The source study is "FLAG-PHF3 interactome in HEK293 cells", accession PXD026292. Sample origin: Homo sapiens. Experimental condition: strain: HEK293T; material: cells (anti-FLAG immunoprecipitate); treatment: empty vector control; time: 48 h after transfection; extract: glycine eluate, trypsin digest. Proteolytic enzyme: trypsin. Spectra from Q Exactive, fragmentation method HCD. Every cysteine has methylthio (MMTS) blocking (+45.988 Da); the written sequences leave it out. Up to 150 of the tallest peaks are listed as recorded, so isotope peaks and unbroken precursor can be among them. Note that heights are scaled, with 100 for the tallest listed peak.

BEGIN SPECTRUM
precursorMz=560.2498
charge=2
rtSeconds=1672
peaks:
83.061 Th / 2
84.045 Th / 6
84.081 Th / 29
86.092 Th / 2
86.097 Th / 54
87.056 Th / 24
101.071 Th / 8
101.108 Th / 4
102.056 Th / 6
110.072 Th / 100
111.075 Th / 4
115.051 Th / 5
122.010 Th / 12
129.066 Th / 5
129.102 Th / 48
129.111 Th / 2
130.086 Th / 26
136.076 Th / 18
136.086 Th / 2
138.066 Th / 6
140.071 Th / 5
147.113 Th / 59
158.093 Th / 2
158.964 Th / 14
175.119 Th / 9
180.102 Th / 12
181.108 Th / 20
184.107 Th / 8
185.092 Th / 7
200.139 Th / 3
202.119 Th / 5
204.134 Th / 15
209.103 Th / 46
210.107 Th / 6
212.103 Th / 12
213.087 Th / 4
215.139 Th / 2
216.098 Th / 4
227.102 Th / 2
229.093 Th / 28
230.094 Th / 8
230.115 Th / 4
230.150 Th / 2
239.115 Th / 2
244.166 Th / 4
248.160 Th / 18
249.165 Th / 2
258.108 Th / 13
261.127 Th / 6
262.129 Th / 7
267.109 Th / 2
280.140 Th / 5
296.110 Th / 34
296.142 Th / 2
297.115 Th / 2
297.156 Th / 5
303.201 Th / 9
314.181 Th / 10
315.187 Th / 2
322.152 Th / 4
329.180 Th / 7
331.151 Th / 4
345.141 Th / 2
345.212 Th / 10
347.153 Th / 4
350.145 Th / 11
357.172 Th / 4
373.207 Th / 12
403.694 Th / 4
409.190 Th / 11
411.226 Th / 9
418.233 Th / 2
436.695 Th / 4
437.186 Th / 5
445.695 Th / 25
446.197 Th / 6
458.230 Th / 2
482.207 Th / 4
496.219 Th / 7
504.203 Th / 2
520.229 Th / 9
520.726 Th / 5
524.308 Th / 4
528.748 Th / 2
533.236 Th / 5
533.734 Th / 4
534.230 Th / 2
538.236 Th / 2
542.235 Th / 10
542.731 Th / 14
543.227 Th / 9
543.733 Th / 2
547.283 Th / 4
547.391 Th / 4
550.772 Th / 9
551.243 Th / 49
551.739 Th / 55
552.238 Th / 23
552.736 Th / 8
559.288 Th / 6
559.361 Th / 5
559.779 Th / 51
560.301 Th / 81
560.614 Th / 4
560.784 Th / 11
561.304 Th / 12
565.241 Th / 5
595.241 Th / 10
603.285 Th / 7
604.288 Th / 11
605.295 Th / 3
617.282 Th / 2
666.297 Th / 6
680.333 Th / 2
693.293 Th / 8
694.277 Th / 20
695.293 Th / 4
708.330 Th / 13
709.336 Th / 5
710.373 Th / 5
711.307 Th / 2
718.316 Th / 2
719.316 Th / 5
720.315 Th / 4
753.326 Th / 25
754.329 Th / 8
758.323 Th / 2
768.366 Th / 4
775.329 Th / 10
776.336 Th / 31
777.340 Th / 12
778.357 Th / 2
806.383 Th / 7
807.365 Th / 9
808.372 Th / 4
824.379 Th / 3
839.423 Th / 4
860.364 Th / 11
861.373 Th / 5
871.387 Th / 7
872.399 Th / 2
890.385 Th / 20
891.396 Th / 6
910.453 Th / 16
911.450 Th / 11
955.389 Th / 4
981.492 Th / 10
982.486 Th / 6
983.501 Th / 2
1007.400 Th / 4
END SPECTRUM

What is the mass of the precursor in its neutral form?
(m/z − 1.00728) × 2 = 1118.485 Da.

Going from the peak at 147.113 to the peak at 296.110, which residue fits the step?
The residue mass of cysteine (C) with methylthio (MMTS) blocking is 148.997, which matches the gap of 148.997.

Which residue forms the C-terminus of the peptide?
Residue: lysine (K).

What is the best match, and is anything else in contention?
QTHSQELCK 99%

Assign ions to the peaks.
imm E-H2O = 84.05, imm K-NH3 = 84.08, imm L/I = 86.10, a1 = 101.07, imm K = 101.11, imm E = 102.06, imm H = 110.07, imm H M+1 = 111.08, y1-H2O = 129.10, y1-NH3 = 130.09, y1 = 147.11, a2 = 202.12, b2-H2O = 212.10, b2-NH3 = 213.09, SQ internal = 216.10, b2 = 230.12, TH internal = 239.12, QE internal = 258.11, y2 = 296.11, y2 M+1 = 297.12, SQE internal = 345.14, b6-H2O 2+ = 347.15, b3-NH3 = 350.15, b7-H2O 2+ = 403.69, y3 = 409.19, y7-H2O 2+ = 436.70, y7 2+ = 445.70, y7 2+ M+1 = 446.20, y8 2+ = 496.22, y4-H2O = 520.23, y4 = 538.24, p-H2O 2+ = 551.24, p-NH3 2+ = 551.74, p-NH3 2+ M+1 = 552.24, p-NH3 2+ M+2 = 552.74, b5-NH3 = 565.24, y5 = 666.30, b6-H2O = 693.29, b6-NH3 = 694.28, b6 = 711.31, y6 = 753.33, y6 M+1 = 754.33, b7-H2O = 806.38, b7-NH3 = 807.37, b7-NH3 M+1 = 808.37, y7 = 890.39, y7 M+1 = 891.40